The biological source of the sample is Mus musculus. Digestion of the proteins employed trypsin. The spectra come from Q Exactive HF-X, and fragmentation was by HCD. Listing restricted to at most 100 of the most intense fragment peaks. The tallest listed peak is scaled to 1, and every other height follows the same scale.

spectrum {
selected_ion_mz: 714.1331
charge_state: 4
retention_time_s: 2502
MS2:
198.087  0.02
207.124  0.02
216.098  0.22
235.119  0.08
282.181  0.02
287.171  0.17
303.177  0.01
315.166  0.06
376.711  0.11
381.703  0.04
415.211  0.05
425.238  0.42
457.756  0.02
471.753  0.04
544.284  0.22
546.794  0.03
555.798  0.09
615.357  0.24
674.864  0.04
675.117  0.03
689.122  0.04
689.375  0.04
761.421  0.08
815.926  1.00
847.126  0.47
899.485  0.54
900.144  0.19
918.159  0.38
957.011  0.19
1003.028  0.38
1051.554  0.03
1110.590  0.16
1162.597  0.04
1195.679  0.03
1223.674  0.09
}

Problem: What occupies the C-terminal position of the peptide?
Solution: That is arginine (R).

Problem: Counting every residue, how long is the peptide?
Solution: Length: 26 residues.

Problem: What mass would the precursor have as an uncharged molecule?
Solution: Applying (m/z − 1.00728) × 4 yields 2852.503 Da.

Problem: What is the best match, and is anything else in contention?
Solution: TGGVEQTRLPAIPTNRPSEPHAQLQR, probability 99%

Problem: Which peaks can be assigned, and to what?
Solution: {"y14++": 815.926, "y22+++": 847.126, "y7++": 425.238, "y25+++": 918.159, "b19++": 1003.028, "y5": 615.357, "b3": 216.098, "y14+++": 544.284, "a4": 287.171, "b11": 1110.590, "y6++": 376.711, "b11++": 555.798, "b12": 1223.674, "y20+++": 761.421, "internal PH": 235.119, "b4": 315.166, "b8++": 415.211, "y10": 1162.597, "b9++": 471.753, "a12": 1195.679, "b20++": 1051.554, "b11-H2O++": 546.794, "internal LPA": 282.181, "internal PH-CO": 207.124, "b3-H2O": 198.087, "y2": 303.177}

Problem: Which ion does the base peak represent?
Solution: m/z: 815.926 | Ion: y14++ | Description: the last 14 residues (PTNRPSEPHAQLQR), charge 2+

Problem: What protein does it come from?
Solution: Msx2-interacting protein (Spen, Q62504), residues 3376 to 3401.